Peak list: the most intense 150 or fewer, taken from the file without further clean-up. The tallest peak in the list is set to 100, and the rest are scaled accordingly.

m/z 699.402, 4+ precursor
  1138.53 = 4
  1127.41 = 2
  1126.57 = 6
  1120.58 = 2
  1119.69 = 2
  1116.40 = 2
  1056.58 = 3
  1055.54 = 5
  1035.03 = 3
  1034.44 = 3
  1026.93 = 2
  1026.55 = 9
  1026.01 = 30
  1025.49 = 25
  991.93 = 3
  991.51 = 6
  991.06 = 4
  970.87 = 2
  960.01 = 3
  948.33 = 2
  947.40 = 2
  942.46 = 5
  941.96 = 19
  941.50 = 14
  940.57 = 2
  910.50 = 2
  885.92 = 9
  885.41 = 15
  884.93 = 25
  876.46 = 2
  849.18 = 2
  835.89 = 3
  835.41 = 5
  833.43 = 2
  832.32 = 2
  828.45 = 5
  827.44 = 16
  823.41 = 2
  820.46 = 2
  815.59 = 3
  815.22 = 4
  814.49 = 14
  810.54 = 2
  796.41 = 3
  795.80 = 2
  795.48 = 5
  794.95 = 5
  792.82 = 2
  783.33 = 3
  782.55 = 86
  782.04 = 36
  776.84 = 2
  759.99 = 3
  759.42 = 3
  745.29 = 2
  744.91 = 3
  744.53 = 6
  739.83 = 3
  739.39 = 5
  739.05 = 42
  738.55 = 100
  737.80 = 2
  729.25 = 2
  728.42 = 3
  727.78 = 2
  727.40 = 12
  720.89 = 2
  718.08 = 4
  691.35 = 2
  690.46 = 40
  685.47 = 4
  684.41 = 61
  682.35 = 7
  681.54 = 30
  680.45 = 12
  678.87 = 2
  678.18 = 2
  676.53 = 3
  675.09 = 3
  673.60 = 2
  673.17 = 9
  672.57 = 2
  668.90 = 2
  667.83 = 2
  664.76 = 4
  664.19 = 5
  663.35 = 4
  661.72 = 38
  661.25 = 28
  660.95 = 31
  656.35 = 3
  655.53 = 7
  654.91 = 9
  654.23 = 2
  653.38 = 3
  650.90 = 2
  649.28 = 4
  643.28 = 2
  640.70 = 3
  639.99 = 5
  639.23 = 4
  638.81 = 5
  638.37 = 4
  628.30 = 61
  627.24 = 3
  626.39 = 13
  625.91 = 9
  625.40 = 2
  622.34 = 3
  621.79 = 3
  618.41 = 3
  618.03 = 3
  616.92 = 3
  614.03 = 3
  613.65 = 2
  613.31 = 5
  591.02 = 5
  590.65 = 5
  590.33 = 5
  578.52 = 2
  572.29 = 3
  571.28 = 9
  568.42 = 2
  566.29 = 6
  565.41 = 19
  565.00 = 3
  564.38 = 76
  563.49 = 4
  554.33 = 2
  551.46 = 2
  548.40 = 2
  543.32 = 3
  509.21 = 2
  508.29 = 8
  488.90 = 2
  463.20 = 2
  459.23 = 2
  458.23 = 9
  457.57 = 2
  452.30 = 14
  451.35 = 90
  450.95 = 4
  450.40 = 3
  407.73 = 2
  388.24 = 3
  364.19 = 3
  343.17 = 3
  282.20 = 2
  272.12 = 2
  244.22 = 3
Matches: {"[+304.2071]-ALLTAAEHIDNTDVLVSYLK[+304.2071]": 0.90}
Elemental formula: C114[13C]14H210N26[15N]4O38
Monoisotopic mass: 2793.5773 Da
Intensity explained: 21%
Cleavages seen: 5 of 19
Source protein: nitric oxide dioxygenase (KY5_4021c, A0A291QBF7)
Observed mass: 2793.579 Da
Residues the ladder does not order: A1-V14, S17-Y18
Assignments: 451.35 y1, 452.30 y1 13C, 564.38 y2, 727.40 y3 or b11^2, 814.49 y4, 827.44 b6-H2O, 828.45 b6-H2O 13C, 884.93 b14^2, 941.96 b15^2, 1025.49 b17-H2O^2

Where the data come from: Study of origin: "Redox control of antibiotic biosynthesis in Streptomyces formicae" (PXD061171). The sample was prepared from Streptomyces formicae. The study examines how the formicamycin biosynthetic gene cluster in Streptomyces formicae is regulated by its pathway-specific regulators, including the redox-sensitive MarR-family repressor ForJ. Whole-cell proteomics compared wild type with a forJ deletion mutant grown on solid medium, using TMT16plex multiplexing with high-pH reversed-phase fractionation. Digest: trypsin. How were the spectra acquired? On Orbitrap Eclipse, using CID. Expect fragment mass errors of up to 0.5 m/z.